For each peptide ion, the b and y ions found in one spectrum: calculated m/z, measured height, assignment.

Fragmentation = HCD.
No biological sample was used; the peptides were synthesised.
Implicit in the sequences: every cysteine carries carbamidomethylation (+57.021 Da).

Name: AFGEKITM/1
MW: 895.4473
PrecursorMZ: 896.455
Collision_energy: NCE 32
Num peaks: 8
219.1128 330 b2
251.1060 60 y2
276.1343 430 b3
405.1768 639 b4
492.2850 190 y4
533.2719 270 b5
646.3559 999 b6
747.4036 230 b7

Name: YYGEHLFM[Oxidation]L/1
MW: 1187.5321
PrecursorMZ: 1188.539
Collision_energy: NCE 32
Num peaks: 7
513.1980 60 b4
650.2569 769 b5
676.3487 180 y5
763.3409 999 b6
862.4128 120 y7
910.4094 490 b7
1057.4448 80 b8

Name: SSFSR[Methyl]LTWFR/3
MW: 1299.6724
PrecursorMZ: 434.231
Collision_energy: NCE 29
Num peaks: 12
175.0713 90 b2
175.1190 60 y1
305.1608 10 y4++
322.1874 40 y2
446.7612 30 y6++
490.2773 390 y7++
508.2667 60 y3
563.8115 999 y8++
579.2885 10 b5
607.3275 390 y9++
609.3143 40 y4
722.3984 40 y5

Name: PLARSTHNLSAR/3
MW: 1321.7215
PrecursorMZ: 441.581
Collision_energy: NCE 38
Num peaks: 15
175.1190 999 y1
211.1441 110 b2
246.1561 60 y2
333.1881 390 y3
439.2356 80 b8++
443.2305 90 y8++
446.2722 300 y4
521.2811 50 y9++
556.7996 320 y10++
560.3151 500 y5
613.3416 629 y11++
626.3621 210 b6
697.3740 120 y6
763.4210 50 b7
885.4537 100 y8

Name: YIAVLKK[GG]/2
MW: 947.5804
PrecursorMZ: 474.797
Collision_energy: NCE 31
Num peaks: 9
261.1557 140 y1
277.1547 270 b2
348.1918 90 b3
389.2507 340 y2
447.2602 10 b4
502.3347 340 y3
601.4032 170 y4
672.4403 999 y5
785.5244 70 y6

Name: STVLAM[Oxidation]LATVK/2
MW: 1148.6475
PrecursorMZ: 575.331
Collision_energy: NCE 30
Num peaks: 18
147.1128 130 y1
189.0870 320 b2
246.1812 60 y2
288.1554 300 b3
347.2289 200 y3
375.2149 50 y7++
401.2395 80 b4
418.2660 130 y4
431.7570 140 y8++
472.2766 30 b5
481.2912 130 y9++
531.3501 110 y5
619.3120 10 b6
678.3855 260 y6
732.3961 20 b7
749.4226 999 y7
862.5067 799 y8
961.5751 270 y9

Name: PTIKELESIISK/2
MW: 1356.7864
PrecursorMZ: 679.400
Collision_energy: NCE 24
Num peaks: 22
147.1128 340 y1
199.1077 370 b2
234.1448 959 y2
312.1918 270 b3
347.2289 390 y3
440.2867 370 b4
506.2897 120 b9++
547.3450 579 y5
569.3293 200 b5
580.3503 779 y10++
630.8741 649 y11++
676.3876 290 y6
682.4134 300 b6
789.4716 320 y7
811.4560 410 b7
898.4880 170 b8
918.5142 999 y8
1011.5721 539 b9
1046.6093 809 y9
1124.6561 689 b10
1159.6932 310 y10
1211.6882 270 b11

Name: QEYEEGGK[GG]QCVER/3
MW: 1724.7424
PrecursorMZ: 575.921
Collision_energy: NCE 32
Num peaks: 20
175.1190 280 y1
258.1085 100 b2
282.1339 20 y4++
304.1616 330 y2
346.1632 50 y5++
403.2299 290 y3
421.1718 40 b3
467.2322 270 y6++
495.7429 140 y7++
524.2537 220 y8++
563.2606 949 y4
588.7750 120 y9++
653.2962 60 y10++
691.3192 999 y5
734.8279 140 y11++
793.2999 80 b7
933.4571 50 y6
990.4785 80 y7
1047.5000 180 y8
1176.5426 100 y9

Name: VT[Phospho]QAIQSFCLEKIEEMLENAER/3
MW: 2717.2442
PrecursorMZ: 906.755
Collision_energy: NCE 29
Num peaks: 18
175.1190 100 y1
281.0897 90 b2
480.1854 160 b4
489.2416 170 y4
618.2842 290 y5
681.3401 210 y11++
731.3682 240 y6
862.4088 330 y7
882.4188 230 y14++
955.9529 280 y15++
991.4513 330 y8
999.4690 799 y16++
1063.4983 999 y17++
1120.0403 859 y18++
1155.5588 749 y19++
1219.5881 140 y20++
1233.5780 300 y10
1361.6730 120 y11

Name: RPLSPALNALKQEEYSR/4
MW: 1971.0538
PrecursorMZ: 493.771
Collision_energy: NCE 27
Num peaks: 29
175.1190 20 y1
254.1611 30 b2
262.1510 40 y2
276.1686 90 b5++
311.6872 40 b6++
367.2452 60 b3
368.2292 60 b7++
425.2143 130 y3
425.2507 60 b8++
450.9052 20 y11+++
454.2773 320 b4
460.7693 70 b9++
470.2302 150 y7++
506.9352 100 y13+++
526.7722 260 y8++
554.2569 60 y4
562.2908 340 y9++
619.3122 999 y10++
622.3671 959 b6
675.8542 290 y11++
683.2995 90 y5
709.9094 20 b13++
711.3728 90 y12++
735.4512 160 b7
759.8992 60 y13++
811.3581 170 y6
849.4941 30 b8
939.4531 70 y7
1052.5371 20 y8

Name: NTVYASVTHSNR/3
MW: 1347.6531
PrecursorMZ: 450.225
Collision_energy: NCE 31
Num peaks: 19
175.1190 410 y1
216.0979 400 b2
257.1300 170 y4++
289.1619 50 y2
307.6539 200 y5++
315.1663 90 b3
357.1881 120 y6++
376.1939 300 y3
400.7041 569 y7++
436.2227 799 y8++
487.2405 20 b9++
513.2528 420 y4
517.7543 999 y9++
567.2885 260 y10++
614.3005 679 y5
713.3689 170 y6
800.4009 470 y7
871.4380 360 y8
1034.5013 70 y9